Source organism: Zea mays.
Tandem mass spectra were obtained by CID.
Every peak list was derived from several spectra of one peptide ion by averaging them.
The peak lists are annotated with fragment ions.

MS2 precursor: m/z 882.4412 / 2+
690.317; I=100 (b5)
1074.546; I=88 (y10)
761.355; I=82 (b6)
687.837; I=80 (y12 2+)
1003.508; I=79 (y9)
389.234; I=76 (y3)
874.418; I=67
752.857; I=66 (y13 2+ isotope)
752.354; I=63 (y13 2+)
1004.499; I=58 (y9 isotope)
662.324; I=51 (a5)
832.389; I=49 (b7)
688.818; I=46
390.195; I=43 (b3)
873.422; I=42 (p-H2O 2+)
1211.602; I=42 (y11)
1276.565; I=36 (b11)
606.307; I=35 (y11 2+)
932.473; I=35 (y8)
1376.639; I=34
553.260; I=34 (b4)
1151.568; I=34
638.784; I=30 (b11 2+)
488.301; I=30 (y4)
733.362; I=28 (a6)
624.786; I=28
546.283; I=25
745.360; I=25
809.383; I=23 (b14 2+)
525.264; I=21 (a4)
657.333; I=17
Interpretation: FLEYHAANSGWVIEK, 0.99
Modified residues: none; Formula: C83H118N20O23; Stretches of unproven order: F1-L2, N8-W11, I13-E14